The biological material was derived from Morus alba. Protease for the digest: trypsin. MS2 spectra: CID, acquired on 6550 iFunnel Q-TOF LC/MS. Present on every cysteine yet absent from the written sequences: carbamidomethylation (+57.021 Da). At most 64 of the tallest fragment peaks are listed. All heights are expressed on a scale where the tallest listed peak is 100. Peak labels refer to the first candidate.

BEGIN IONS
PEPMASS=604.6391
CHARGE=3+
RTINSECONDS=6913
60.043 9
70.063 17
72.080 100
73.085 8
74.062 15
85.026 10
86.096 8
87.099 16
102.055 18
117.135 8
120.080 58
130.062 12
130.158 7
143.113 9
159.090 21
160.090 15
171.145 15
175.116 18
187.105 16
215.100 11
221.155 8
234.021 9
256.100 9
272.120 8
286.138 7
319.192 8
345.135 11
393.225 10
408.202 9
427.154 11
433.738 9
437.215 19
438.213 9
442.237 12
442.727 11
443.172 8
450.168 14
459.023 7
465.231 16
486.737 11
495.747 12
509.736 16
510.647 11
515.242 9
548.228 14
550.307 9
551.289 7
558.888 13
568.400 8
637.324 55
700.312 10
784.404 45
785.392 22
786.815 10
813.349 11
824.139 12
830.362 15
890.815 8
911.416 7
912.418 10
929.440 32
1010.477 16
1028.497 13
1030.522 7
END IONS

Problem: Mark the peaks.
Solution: 175.116 -> y(1) +R; 437.215 -> y(3) +FD; 550.307 -> y(4) +I; 637.324 -> y(5) +S; 784.404 -> y(6) +F; 442.237 -> y(7)^2 +V; 215.100 -> b(2) +VD; 515.242 -> b(5) +TQA; 830.362 -> b(7) +WE; 929.440 -> b(8) +V; 1028.497 -> b(9) +V; 813.349 -> b(7)-17; 911.416 -> b(8)-18; 912.418 -> b(8)-17; 1010.477 -> b(9)-18; 187.105 -> a(2); 60.043 -> imm. S; 72.080 -> imm. V; 86.096 -> imm. L/I; 102.055 -> imm. E; 120.080 -> imm. F; 159.090 -> imm. W

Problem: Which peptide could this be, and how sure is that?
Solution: VDTQAWEVVFSIFDR
Confidence: 0.99

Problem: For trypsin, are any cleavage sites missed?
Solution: Missed cleavages: none.

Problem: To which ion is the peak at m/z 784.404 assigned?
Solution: m/z 784.404, ion y(6), the last 6 residues (FSIFDR), charge 1+.

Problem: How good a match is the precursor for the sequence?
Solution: The error is +3.6 ppm, given a calculated m/z of 604.6369.